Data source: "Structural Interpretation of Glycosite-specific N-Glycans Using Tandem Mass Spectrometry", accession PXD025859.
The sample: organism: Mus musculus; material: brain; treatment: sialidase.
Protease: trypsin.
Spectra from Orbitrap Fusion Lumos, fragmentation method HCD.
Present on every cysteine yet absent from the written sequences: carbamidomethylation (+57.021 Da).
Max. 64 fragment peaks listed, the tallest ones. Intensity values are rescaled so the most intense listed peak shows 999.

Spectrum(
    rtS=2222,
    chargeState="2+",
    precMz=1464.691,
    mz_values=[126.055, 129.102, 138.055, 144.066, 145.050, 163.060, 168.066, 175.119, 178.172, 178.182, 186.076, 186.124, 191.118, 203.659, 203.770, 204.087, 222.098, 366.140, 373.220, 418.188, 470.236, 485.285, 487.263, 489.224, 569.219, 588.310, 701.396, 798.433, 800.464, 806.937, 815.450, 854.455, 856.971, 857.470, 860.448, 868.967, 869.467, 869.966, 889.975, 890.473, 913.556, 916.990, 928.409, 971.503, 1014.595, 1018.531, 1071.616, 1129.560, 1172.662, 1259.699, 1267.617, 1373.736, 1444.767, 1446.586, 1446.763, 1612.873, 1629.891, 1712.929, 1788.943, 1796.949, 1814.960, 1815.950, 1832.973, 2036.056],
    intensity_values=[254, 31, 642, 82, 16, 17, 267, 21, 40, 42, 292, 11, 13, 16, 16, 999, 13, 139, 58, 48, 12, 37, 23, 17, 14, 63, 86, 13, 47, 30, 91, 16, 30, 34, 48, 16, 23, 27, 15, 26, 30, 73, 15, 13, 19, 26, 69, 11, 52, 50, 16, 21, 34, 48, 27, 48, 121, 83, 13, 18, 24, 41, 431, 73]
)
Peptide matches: {"GKAN[Glycan:HexNAc4Hex3]STGTLVITNPTR": 0.90}
Explained intensity: 76%
Bonds covered: 13 of 15
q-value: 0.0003
Protein: Contactin-1 (Cntn1, P12960)
Precursor neutral mass: 2927.367 Da
Order taken from the database: G1-K2, P14-T15
Peak identities: 138.055 (HexNAc fragment oxonium) | 144.066 (HexNAc fragment oxonium) | 168.066 (HexNAc-2H2O oxonium) | 175.119 (y1) | 186.076 (HexNAc-H2O oxonium) | 186.124 (b2) | 204.087 (HexNAc oxonium) | 366.140 (HexHexNAc oxonium) | 373.220 (y3) | 470.236 (y4-NH3) | 487.263 (y4) | 588.310 (y5) | 701.396 (y6) | 800.464 (y7) | 815.450 (Y0 2+) | 913.556 (y8) | 916.990 (Y1 2+) | 1014.595 (y9) | 1018.531 (Y2 2+) | 1071.616 (y10) | 1172.662 (y11) | 1259.699 (y12) | 1373.736 (y13) | 1444.767 (y14) | 1629.891 (Y0) | 1832.973 (Y1) | 2036.056 (Y2)